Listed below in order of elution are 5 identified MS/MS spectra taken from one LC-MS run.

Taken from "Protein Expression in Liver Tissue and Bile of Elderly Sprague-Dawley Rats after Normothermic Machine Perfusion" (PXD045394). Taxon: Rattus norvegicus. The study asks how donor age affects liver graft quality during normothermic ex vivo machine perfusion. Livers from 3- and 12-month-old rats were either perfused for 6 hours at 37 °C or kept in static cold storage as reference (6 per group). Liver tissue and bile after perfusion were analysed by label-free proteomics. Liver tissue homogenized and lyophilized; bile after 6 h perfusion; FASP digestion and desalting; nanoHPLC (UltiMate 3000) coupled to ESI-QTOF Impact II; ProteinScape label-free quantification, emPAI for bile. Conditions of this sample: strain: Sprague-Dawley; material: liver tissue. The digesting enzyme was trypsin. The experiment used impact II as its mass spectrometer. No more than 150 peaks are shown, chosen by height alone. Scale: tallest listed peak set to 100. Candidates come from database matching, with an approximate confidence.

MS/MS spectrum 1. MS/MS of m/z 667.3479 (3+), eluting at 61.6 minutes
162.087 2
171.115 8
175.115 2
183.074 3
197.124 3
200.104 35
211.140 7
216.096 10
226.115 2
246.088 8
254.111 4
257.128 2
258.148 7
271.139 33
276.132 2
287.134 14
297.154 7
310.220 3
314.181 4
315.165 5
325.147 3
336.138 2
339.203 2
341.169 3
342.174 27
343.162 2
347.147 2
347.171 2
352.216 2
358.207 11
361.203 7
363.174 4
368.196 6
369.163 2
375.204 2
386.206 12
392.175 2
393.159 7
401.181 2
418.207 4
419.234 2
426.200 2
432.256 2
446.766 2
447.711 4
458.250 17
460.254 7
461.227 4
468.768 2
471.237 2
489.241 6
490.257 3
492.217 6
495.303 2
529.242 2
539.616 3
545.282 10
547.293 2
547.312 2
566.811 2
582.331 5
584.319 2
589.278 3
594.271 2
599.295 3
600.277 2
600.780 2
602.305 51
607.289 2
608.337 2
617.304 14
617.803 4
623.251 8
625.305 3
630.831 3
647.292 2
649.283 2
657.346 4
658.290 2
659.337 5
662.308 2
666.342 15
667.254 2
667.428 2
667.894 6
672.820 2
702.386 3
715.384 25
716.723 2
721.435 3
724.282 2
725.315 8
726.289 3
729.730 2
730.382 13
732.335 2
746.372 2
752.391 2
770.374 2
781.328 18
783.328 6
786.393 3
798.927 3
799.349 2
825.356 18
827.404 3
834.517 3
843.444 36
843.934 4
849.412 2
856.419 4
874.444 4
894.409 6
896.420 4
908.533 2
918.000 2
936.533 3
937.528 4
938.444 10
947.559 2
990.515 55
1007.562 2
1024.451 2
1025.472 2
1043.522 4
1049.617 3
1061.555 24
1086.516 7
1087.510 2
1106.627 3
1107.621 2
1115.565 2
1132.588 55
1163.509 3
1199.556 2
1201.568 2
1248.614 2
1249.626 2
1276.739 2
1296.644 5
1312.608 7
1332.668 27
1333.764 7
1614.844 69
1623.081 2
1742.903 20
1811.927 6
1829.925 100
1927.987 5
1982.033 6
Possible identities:
#1 AVSGAPLRPGTVLGTMEMGR | fairly high, 90%
Fragment annotation:
b2 171.115
y1 175.115
int(SGA) 216.096
b3 258.148
b4-H2O 297.154
b4 315.165
int(GAPL) 339.203
a5 358.207
y3 363.174
b5-H2O 368.196
b5 386.206
y8^2+ 447.711
y4 492.217
y5 623.251
y7 781.328
y15-H2O^2+ 798.927
y16^2+ 843.444
y8 894.409
b11-NH3 990.515
b11 1007.562
b12 1106.627
b12 13C 1107.621
y12 1248.614
y12 13C 1249.626
b14 1276.739
y15 1614.844
y17 1742.903
y18-H2O 1811.927
y18 1829.925

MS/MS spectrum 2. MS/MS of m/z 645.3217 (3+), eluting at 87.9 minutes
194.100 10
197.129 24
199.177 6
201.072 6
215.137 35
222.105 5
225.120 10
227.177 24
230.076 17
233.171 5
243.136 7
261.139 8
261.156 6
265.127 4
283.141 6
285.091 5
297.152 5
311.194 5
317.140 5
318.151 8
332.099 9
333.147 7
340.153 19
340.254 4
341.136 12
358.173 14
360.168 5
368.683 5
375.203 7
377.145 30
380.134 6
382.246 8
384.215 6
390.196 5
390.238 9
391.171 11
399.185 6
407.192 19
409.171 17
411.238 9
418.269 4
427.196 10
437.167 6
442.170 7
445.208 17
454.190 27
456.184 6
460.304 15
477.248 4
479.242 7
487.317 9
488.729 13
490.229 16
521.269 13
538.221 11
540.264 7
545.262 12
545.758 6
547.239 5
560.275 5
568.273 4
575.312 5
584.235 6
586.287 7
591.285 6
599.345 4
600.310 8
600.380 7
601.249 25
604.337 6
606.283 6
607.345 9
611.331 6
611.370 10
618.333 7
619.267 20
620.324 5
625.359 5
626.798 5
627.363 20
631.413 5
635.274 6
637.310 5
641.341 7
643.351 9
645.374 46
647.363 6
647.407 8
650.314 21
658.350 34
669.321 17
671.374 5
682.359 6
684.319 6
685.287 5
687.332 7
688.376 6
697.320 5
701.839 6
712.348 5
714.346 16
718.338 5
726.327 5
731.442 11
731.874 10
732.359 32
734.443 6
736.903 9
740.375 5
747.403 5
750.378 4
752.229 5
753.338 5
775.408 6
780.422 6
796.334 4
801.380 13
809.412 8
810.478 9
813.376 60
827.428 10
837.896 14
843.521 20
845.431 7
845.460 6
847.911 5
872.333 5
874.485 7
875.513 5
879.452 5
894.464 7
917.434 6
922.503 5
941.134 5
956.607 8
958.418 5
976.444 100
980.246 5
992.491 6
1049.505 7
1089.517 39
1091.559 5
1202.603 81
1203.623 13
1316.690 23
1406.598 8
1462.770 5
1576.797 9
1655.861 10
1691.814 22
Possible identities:
#1 ELDNFLLLYYEDMKK | high, 99%
Fragment annotation:
a2 215.137
b2-H2O 225.120
int(DN) 230.076
b2 243.136
y4^2+ 261.139
int(FL) 261.156
b3-H2O 340.153
int(LLL) 340.254
int(NFL) 375.203
int(DNF) 377.145
int(LLY) 390.238
y6^2+ 407.192
b4-H2O 454.190
y7^2+ 488.729
int(LDNF) 490.229
y4 521.269
y8^2+ 545.262
b5-H2O 601.249
b5 619.267
y5 650.314
y10^2+ 658.350
b6-H2O 714.346
y11^2+ 731.874
b6 732.359
y6-NH3 796.334
y6 813.376
b7-H2O 827.428
y13-NH3^2+ 837.896
b7 845.431
y7-H2O 958.418
y7 976.444
y8 1089.517
y9 1202.603
y11 1462.770
y12 1576.797
y13 1691.814

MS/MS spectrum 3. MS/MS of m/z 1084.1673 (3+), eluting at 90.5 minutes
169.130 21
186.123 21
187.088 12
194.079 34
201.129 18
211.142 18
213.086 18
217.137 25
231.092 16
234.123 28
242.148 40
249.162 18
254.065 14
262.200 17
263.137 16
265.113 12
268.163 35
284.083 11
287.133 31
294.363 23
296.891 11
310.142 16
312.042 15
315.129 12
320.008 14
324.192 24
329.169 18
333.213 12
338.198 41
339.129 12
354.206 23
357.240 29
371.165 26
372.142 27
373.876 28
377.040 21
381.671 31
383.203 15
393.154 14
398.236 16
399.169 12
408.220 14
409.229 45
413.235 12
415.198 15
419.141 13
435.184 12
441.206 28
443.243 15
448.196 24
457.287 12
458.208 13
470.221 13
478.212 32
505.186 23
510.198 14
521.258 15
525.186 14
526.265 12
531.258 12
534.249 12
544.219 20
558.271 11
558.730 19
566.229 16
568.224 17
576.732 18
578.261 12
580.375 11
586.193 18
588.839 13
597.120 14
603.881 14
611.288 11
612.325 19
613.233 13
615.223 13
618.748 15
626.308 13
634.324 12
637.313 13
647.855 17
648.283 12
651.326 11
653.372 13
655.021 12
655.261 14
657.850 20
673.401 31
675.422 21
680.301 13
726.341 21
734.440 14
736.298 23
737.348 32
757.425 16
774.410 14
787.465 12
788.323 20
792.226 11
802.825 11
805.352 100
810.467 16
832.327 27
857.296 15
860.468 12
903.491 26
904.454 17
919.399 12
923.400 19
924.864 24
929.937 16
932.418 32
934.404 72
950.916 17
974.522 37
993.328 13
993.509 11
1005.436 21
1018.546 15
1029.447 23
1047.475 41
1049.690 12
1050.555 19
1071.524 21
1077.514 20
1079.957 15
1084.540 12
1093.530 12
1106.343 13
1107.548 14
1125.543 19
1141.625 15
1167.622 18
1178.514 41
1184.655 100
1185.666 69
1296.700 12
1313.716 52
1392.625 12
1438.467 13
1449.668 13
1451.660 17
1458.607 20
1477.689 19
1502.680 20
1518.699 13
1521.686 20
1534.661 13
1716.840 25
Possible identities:
#1 LQDYGFHAPTMSWPVAGTLMIEPTESEDK | fairly high, 90%
Fragment annotation:
y3-H2O^2+ 187.088
y4-NH3^2+ 231.092
b2 242.148
b8-NH3^2+ 458.208
y4 478.212
y7-NH3 788.323
y7 805.352
b17^2+ 929.937
b8 932.418
y8 934.404
y9 1047.475
y10 1178.514
y12 1392.625
y13 1449.668
y14-H2O 1502.680
b13 1534.661
y16 1716.840

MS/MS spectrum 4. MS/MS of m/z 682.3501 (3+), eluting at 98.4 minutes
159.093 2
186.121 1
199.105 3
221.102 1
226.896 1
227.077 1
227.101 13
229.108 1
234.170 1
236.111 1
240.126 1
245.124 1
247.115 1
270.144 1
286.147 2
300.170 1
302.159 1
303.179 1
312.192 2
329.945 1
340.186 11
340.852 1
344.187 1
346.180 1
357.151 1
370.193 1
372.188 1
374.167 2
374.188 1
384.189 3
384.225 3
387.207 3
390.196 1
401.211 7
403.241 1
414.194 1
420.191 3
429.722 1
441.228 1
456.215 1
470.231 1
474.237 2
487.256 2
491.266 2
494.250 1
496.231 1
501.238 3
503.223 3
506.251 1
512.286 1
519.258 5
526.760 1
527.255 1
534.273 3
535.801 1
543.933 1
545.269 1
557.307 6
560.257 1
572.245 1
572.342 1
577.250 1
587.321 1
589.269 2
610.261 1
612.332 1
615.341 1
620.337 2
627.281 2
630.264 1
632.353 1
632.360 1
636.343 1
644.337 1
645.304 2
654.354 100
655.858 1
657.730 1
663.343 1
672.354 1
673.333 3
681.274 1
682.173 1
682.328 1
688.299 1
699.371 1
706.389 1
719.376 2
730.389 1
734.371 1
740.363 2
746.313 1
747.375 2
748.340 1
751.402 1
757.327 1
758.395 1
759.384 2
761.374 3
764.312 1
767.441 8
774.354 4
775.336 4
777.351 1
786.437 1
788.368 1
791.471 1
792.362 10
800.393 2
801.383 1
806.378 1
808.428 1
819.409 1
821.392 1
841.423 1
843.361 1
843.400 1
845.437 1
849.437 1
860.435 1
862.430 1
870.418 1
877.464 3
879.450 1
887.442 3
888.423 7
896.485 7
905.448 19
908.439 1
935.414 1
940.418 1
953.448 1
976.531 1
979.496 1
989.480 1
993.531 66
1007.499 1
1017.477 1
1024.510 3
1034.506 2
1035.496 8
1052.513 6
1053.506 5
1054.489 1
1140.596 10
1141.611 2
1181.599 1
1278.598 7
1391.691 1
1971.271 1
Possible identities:
#1 FSANVSWLFPELPGVPER | high, 99%
Fragment annotation:
Imm-W 159.093
int(PE-CO) 199.105
int(PE) 227.101
y2-H2O 286.147
int(WL) 300.170
int(PEL) 340.186
int(SANV) 372.188
int(FPE) 374.167
y3-NH3 384.189
y7^2+ 384.225
y3 401.211
b4 420.191
int(LFPE) 487.256
b5-H2O 501.238
b5 519.258
int(SWLF) 534.273
y5 557.307
b6-NH3 589.269
y6-H2O 636.343
y6 654.354
y7 767.441
b7-H2O 774.354
b7-NH3 775.336
b7 792.362
y8-NH3 879.450
b8-H2O 887.442
b8-NH3 888.423
y8 896.485
b8 905.448
y9 993.531
b9-H2O 1034.506
b9-NH3 1035.496
b9 1052.513
y10 1140.596
b11 1278.598
b12 1391.691

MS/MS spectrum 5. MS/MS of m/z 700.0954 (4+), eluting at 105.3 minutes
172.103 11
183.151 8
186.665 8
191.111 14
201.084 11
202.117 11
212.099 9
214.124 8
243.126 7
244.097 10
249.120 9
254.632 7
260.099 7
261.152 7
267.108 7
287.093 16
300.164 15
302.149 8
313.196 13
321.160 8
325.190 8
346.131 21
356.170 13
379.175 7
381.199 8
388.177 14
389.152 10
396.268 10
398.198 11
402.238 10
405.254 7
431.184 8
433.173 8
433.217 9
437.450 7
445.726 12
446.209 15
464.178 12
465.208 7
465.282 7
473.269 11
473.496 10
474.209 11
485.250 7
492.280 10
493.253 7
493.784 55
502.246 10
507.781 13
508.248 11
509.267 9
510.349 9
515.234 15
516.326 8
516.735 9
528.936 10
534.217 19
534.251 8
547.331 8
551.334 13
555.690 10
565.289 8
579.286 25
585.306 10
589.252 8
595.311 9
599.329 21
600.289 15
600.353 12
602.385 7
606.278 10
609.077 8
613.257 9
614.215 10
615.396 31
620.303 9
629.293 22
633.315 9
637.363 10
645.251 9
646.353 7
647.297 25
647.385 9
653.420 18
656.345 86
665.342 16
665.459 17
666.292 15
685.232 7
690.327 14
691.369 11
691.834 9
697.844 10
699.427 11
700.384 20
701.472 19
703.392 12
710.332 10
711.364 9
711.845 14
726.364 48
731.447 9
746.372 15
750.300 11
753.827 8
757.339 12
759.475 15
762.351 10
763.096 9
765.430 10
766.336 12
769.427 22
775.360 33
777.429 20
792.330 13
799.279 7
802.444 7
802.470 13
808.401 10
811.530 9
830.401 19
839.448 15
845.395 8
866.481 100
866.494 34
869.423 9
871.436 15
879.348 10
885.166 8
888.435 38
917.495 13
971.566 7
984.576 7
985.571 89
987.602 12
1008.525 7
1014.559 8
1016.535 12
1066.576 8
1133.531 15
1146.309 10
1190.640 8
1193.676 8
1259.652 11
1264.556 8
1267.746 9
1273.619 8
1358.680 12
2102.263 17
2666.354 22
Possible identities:
#1 EFEQIQIFMSSVVDMFPIGPNNVR | fairly high, 90%
Fragment annotation:
y4-NH3^2+ 243.126
a2 249.120
y5^2+ 300.164
y4-NH3 485.250
b4 534.217
y5 599.329
b5-H2O 629.293
b5 647.297
y6 656.345
b6-H2O 757.339
y7 769.427
b6 775.360
y8 866.481
b7 888.435
y12 1358.680